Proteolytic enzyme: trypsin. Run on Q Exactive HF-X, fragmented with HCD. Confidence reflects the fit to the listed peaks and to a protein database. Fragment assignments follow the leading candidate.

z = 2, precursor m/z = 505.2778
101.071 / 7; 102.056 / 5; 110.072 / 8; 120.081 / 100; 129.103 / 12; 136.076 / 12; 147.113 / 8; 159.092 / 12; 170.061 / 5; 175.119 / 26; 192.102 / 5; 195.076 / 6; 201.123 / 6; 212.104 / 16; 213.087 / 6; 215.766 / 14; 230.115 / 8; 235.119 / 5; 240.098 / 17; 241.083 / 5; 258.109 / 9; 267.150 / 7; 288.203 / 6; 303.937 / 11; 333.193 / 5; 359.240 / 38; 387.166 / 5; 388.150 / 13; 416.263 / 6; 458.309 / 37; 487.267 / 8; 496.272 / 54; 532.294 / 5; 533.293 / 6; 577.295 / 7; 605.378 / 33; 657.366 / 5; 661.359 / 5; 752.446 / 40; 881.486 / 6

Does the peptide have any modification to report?
No, none to report.

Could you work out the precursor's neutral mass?
Mass (neutral) 1008.541 Da, computed as (m/z − 1.00728) × 2.

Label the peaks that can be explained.
y1 +R (175.119), y2 +L (288.203), y3 +A (359.240), y4 +V (458.309), y5 +F (605.378), y6 +F (752.446), y7 +E (881.486), b2 +QE (258.109), b2-H2O (240.098), b2-NH3 (241.083), b3-H2O (387.166), b3-NH3 (388.150), a1 (101.071), a2 (230.115), precursor-H2O++ (496.272), immonium E (102.056), immonium F (120.081)

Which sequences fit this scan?
QEFFVALR
Assignment confidence: 99%

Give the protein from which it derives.
Epidermal growth factor receptor substrate 15 (Eps15, P42567), residues 71 to 78.

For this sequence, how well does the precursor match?
Calculated m/z: 505.2769; error: +1.8 ppm.